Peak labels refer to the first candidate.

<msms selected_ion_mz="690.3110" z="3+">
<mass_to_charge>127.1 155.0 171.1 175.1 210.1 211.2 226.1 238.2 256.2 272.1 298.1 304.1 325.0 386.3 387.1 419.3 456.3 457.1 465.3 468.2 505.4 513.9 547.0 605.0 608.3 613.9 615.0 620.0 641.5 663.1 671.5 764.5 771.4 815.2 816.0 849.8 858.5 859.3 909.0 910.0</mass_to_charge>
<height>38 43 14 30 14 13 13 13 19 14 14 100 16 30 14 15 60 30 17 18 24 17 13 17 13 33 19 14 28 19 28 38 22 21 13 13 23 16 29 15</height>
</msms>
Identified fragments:
304.1,y2+
456.3,y8-H3PO4++
155.0,b2+
127.1,a2+
764.5,y14-H3PO4++
613.9,y11-H3PO4++
175.1,y1+
386.3,y6++
909.0,y17-H3PO4++
671.5,y12-H3PO4++ or y18+++
505.4,y8++
858.5,y16-H3PO4++
771.4,y6+
815.2,y15-H3PO4++
256.2,b3+
663.1,y11++
513.9,y9-H3PO4++ or y13+++
325.0,b4-H2O+
419.3,y3+
210.1,y3++
238.2,b3-H2O+
Ranking:
  GPTSTSVDSIDGT(ph)PVRDER [0.95]
Modifications: phosphorylation on T13
Elemental formula: C80H134N25O37P
Theoretical neutral mass: 2067.9110 Da
Precursor mass error: +0.1 ppm
Explained intensity: 67%
Protein match: Regulation of nuclear pre-mRNA domain-containing protein 2 (Rprd2, Q6NXI6)

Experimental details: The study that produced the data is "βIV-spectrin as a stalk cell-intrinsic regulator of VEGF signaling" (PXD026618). Origin (species): Mus musculus. Sample details: material: endothelial cells; extract: phosphopeptide enrichment, Fe-NTA. Instrument: Orbitrap Fusion Lumos. MS2 resolution: low (0.5 m/z tolerance).